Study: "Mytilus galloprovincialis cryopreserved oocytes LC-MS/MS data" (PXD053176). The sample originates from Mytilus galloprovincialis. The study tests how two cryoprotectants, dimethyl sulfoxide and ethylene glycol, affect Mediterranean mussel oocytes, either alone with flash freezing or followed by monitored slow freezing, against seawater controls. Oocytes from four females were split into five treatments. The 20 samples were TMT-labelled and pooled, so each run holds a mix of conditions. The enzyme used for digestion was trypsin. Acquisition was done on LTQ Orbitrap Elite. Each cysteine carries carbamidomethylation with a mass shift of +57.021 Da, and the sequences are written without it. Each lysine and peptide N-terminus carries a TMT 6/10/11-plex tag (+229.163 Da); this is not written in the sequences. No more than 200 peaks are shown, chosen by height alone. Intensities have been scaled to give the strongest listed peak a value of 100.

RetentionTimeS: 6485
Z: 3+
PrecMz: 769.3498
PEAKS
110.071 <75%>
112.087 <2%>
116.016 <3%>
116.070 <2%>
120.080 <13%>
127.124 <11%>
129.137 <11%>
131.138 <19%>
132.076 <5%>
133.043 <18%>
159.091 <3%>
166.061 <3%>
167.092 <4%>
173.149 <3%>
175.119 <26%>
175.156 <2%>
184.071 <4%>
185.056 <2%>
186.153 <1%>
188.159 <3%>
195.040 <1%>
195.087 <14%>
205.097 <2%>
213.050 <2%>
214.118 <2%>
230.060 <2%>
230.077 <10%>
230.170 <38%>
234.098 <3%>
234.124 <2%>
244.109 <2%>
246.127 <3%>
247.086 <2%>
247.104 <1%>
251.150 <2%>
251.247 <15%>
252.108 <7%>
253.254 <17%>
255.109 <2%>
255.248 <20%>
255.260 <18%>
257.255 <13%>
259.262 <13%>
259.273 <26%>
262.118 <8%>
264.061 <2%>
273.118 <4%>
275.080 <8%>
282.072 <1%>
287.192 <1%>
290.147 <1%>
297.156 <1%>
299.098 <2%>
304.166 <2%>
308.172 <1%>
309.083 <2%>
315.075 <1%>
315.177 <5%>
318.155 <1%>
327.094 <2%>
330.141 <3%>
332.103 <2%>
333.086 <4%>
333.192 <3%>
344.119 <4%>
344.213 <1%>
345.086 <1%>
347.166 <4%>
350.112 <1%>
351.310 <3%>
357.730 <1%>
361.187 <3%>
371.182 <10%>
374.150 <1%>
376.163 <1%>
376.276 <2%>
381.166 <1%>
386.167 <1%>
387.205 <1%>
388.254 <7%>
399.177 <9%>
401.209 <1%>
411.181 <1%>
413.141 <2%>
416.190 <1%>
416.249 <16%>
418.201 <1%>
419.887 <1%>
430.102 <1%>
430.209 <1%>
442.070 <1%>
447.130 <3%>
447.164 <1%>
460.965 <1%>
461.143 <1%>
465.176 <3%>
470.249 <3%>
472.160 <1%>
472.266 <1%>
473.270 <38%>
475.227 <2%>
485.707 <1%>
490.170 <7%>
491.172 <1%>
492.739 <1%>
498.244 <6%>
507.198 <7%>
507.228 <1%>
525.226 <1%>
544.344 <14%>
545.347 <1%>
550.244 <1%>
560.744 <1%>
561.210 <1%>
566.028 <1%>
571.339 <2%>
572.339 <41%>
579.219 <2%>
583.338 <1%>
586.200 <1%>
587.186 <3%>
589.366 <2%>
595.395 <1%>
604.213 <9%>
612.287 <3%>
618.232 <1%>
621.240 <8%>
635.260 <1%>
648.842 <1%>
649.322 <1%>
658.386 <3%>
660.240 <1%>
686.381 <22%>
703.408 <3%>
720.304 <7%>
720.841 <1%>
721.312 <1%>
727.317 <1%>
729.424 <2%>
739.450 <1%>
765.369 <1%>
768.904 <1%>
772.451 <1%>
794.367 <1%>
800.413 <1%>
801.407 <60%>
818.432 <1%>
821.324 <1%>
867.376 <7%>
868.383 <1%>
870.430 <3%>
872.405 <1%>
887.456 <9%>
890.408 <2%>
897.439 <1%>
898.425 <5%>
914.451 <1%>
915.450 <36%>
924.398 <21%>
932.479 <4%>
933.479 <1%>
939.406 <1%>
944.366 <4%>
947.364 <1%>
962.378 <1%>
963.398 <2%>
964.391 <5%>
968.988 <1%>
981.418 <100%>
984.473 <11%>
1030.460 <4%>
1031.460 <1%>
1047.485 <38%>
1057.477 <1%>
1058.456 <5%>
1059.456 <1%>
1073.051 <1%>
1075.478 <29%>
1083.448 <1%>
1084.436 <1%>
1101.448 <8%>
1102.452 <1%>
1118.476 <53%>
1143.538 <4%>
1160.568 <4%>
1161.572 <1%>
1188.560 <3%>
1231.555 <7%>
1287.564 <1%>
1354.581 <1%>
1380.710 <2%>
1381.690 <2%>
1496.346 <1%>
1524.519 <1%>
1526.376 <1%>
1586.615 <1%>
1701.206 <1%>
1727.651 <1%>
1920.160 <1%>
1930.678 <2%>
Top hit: WGVNDNCIHGGFVNCGDR, high
Precursor mass error: -1.9 ppm | Explained intensity: 73% | Protein: alpha-L-fucosidase (MGAL_10B060485, A0A8B6HR56) | Position in protein: 509-526 | Organism: Mytilus galloprovincialis | Precursor neutral mass: 2305.028 Da
Fragment annotation:
ion	m/z
imm. H	110.071
imm. R-NH3	112.087
imm. F	120.080
tag reporter	127.124
tag reporter	129.137
tag reporter	131.138
imm. C(cam)	133.043
imm. W	159.091
HG-CO internal	167.092
y1	175.119
HG internal	195.087
GF internal	205.097
VN internal	214.118
ND internal	230.077
tag ion	230.170
NC-CO internal	247.086
IH internal	251.150
HGG internal	252.108
GGF internal	262.118
y2-NH3	273.118
NC internal	275.080
y2	290.147
GFV internal	304.166
IHG internal	308.172
y3-NH3	330.141
NCG internal	332.103
CGD internal	333.086
NDN internal	344.119
y3	347.166
FVN internal	361.187
VNC internal	374.150
GVND internal	386.167
a1	388.254
HGGF internal	399.177
CIH internal	411.181
b1	416.249
NCGD internal	447.130
b2	473.270
y4-NH3	490.170
y4-NH3 isotope	491.172
y4	507.198
NCIH internal	525.226
a3	544.344
a3 isotope	545.347
b3	572.339
y5-NH3	604.213
y5	621.240
a4	658.386
b4	686.381
y6	720.304
y6 isotope	721.312
b5	801.407
y7	867.376
y7 isotope	868.383
a6	887.456
b6-H2O	897.439
b6-NH3	898.425
b6	915.450
y8	924.398
y9-NH3	964.391
y9	981.418
a7	1047.485
b7-H2O	1057.477
b7-NH3	1058.456
b7-NH3 isotope	1059.456
b7	1075.478
y10-NH3	1101.448
y10-NH3 isotope	1102.452
y10	1118.476
a8	1160.568
a8 isotope	1161.572
b8	1188.560
y11	1231.555